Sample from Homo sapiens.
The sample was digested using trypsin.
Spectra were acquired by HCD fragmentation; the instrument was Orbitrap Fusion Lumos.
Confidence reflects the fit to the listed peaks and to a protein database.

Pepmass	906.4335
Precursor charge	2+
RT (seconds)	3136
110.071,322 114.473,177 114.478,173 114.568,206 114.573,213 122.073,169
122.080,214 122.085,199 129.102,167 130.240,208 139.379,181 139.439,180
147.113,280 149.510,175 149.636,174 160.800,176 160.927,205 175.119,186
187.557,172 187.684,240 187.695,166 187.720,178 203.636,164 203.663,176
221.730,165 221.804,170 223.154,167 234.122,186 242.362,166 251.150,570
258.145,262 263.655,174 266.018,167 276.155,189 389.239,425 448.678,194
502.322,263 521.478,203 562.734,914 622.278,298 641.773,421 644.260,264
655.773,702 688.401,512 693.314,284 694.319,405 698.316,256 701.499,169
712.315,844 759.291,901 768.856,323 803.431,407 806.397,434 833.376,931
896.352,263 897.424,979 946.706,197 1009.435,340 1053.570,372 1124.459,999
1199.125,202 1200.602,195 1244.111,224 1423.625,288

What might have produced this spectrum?
1) ERDQDDHIDWLLEK (0.99)

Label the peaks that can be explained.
[(147.113, "y1"), (276.155, "y2"), (389.239, "y3"), (502.322, "y4"), (688.401, "y5"), (803.431, "y6"), (1053.570, "y8"), (644.260, "b5"), (759.291, "b6"), (896.352, "b7"), (448.678, "b7^2"), (1009.435, "b8"), (1124.459, "b9"), (562.734, "b9^2"), (655.773, "b10^2"), (1423.625, "b11"), (712.315, "b11^2"), (768.856, "b12^2"), (833.376, "b13^2"), (129.102, "y1-H2O"), (258.145, "y2-H2O"), (897.424, "p-H2O^2"), (223.154, "int. HI-CO"), (251.150, "int. HI"), (110.071, "imm(H)")]

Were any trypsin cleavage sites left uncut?
1 altogether: after R2.

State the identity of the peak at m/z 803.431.
The ion at m/z 803.431 is y6, corresponding to the last 6 residues (DWLLEK), charge 1+.